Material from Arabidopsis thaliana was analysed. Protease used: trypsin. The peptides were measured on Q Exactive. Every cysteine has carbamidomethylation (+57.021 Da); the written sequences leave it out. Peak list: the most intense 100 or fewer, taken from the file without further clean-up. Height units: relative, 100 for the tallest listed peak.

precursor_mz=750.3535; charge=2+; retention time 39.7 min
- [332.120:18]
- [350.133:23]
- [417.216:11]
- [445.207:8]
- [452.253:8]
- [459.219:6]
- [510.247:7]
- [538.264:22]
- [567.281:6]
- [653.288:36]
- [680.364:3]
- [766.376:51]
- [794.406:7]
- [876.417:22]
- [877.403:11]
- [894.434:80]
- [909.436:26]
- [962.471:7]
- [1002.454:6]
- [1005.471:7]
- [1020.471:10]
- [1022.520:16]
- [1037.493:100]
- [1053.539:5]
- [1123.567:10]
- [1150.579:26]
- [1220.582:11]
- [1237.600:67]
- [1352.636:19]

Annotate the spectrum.
m/z 1037.493: y8
m/z 894.434: y7
m/z 1237.600: y10
m/z 766.376: y6
m/z 653.288: y5
m/z 1150.579: y9
m/z 350.133: b3
m/z 538.264: y4
m/z 876.417: y7-H2O
m/z 1352.636: y11
m/z 1220.582: y10-NH3
m/z 877.403: y7-NH3
m/z 1020.471: y8-NH3
m/z 445.207: b4-H2O
m/z 510.247: y8-H2O^2
m/z 567.281: y9-NH3^2

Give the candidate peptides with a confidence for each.
FDSLE[Methyl]QLDEFSR
Match confidence: high, 90%
Runners-up: -

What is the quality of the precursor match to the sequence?
Error in ppm: -1.0 (calculated m/z 750.3543).